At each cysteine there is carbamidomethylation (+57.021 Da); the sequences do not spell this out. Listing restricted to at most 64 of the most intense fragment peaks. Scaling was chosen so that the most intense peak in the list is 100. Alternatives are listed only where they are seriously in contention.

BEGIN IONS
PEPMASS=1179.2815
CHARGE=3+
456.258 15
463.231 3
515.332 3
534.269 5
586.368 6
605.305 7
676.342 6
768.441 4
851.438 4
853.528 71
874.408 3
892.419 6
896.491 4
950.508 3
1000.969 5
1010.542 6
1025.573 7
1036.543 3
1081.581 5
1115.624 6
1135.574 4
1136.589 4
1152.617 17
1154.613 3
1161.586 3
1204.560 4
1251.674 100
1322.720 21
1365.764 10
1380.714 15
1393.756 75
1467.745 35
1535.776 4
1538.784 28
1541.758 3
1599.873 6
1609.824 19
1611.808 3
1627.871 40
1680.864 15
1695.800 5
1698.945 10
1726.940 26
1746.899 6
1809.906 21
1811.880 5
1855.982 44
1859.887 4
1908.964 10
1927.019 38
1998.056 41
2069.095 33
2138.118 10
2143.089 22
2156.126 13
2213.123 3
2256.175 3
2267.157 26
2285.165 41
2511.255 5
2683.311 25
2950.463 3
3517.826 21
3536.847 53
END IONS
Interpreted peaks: 515.332: y5, 586.368: y6 +A, 853.528: y9 +PAV, 1025.573: y11 +GD, 1154.613: y12 +E, 1380.714: y14 +EP, 1467.745: y15 +S, 1538.784: y16 +A, 1609.824: y17 +A, 1680.864: y18 +A, 1809.906: y19 +E, 1908.964: y20 +V, 2143.089: y22 +PH, 456.258: b4, 768.441: b7 +ALQ, 896.491: b9 +GA, 1010.542: b11 +GG, 1081.581: b12 +A, 1152.617: b13 +A, 1251.674: b14 +V, 1322.720: b15 +A, 1393.756: b16 +A, 1627.871: b18 +PH, 1726.940: b19 +V, 1855.982: b20 +E, 1927.019: b21 +A, 1998.056: b22 +A, 2069.095: b23 +A, 2156.126: b24 +S, 2285.165: b25 +E, 2511.255: b27 +PE, 2683.311: b29 +GD, 2950.463: b32 +PAV, 2138.118: b24-H2O, 2267.157: b25-H2O, 1365.764: a16, 1599.873: a18, 1698.945: a19, 463.231: int(PHVE), 534.269: int(PHVEA), 605.305: int(PHVEAA)
First choice: RALDALQGAGGAAVAAPHVEAAASEPEGDPAVALGAVR, probability 0.99
Chemical formula: C151H247N47O51
Error: +1.3 ppm
Intensity explained: 85%
Bond coverage: 22 of 37
From protein: Uncharacterized protein (SRIMR7_36810, A0ABY3ZBN4)
Position in protein: 20-57
Organism: Streptomyces rimosus
Measured neutral mass: 3534.823 Da

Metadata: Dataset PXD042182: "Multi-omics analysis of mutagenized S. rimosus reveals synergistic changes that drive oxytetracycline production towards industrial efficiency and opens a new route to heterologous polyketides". The specimen is from Streptomyces rimosus subsp. rimosus. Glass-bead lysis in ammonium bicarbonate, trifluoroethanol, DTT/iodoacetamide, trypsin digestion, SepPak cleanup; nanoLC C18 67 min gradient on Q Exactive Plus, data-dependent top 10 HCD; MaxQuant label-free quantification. Conditions of this sample: material: cells. Proteins were proteolysed with trypsin. Processing: isotope clusters collapsed and converted to charge 1; other peaks left as measured.